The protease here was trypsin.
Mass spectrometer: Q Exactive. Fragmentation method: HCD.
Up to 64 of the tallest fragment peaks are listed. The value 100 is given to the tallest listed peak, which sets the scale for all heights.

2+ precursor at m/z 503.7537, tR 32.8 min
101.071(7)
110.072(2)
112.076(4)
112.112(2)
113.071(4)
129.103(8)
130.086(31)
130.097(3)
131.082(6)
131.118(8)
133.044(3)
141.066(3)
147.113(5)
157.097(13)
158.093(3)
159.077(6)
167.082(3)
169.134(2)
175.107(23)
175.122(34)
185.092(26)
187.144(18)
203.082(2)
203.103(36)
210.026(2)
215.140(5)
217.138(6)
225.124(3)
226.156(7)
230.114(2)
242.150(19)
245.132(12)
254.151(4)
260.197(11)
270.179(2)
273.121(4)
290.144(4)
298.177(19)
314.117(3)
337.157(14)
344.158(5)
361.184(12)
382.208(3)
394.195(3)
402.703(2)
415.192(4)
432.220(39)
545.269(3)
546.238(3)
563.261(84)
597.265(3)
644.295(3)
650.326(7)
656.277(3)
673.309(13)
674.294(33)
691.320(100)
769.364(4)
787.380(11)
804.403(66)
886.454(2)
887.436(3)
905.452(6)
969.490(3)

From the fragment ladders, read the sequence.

The 2+ precursor ion, m/z 503.7537, has neutral mass 1005.493 Da.

Stepping through the y ions from the C-terminus, beginning from water plus a proton (19.018):
y2 290.144: +271.126 = perhaps D + R (order unknown)
y3 361.184: +71.040 = A
y4 432.220: +71.036 = A
y5 563.261: +131.041 = M
y6 691.320: +128.059 = Q
y7 804.403: +113.083 = L/I
y8 905.452: +101.049 = T
The whole peptide (MH+) lies 101.05 above the last y ion, matching T

These singly charged ions give only part of the sequence: TTLQMAA<271.126>. Read L as L or I.

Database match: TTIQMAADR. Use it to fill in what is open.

The gap of 271.126 is DR, calculated 271.128.
The peptide's calculated mass is 1005.491 Da.

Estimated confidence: 0.99
Assignments:
  101.071 Q immonium
  158.093 y1-NH3
  175.107 a2
  185.092 b2-H2O
  187.144 internal TI-CO
  203.103 b2
  215.140 internal TI
  242.150 internal IQ
  273.121 y2-NH3
  290.144 y2
  298.177 b3-H2O
  337.157 y6-H2O^2
  344.158 y3-NH3
  361.184 y3
  394.195 y7-NH3^2
  402.703 y7^2
  415.192 y4-NH3
  432.220 y4
  546.238 y5-NH3
  563.261 y5
  673.309 y6-H2O
  674.294 y6-NH3
  691.320 y6
  787.380 y7-NH3
  804.403 y7
  887.436 y8-H2O
  905.452 y8